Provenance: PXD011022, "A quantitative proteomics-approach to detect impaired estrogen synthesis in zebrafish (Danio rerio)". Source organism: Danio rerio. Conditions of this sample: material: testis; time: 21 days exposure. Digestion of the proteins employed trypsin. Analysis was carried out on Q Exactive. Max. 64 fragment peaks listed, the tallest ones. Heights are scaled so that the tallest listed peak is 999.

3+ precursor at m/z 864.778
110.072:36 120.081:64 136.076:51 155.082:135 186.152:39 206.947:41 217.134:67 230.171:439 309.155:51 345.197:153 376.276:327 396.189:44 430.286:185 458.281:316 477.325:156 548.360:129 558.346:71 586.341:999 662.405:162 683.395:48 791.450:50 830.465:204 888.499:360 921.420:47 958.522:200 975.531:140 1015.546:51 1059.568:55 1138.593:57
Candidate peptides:
* [TMT6plex]-DIQPFQTPGPGSYSPENATK[TMT6plex] - 99%
Mods: a TMT 6/10/11-plex tag on the N-terminus and a TMT 6/10/11-plex tag on K20
Formula: C110[13C]8H180N26[15N]2O37
Share of listed intensity explained: 94%
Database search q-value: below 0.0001
Taxon: Danio rerio
Residues the ladder does not order: P8-S12
Assigned peaks:
586.341	b3
230.171	cleaved tag
888.499	y6
376.276	y1
458.281	b2
830.465	b5
958.522	b6
430.286	a2
662.405	y4
477.325	y2
345.197	b1
975.531	y7
155.082	internal-PG
548.360	y3
558.346	a3
120.081	imm. F
1138.593	y8
1059.568	b7
136.076	imm. Y
309.155	internal-PGPG
791.450	y5
683.395	b4
396.189	internal-PGPGS